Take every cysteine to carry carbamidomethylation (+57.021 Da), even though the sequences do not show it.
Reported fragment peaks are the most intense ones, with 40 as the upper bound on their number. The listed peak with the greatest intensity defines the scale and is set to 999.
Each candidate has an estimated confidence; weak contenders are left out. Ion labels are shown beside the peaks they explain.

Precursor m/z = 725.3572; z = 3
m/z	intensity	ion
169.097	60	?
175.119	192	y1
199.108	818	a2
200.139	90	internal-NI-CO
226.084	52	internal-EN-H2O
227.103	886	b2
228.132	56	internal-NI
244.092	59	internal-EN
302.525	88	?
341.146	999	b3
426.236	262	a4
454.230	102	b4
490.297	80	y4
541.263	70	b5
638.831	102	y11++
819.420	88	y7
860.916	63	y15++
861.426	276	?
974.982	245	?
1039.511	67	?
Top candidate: PENISLEDARTEAEELTTR 90%
Theoretical neutral mass: 2173.0499 Da
Neutral mass: 2173.050 Da
Residues whose order the peaks leave open: P1-E2, L6-D8, A9-E12, A13-E15, L16-T18

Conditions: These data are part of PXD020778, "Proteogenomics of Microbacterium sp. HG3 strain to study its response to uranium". Material from Microbacterium sp. was analysed. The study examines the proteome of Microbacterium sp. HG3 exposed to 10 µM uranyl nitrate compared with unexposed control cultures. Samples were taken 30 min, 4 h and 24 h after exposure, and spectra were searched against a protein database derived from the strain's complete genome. Experimental condition: strain: HG3. The peptides come from proteins digested with trypsin. Note that the instrument was Q Exactive HF.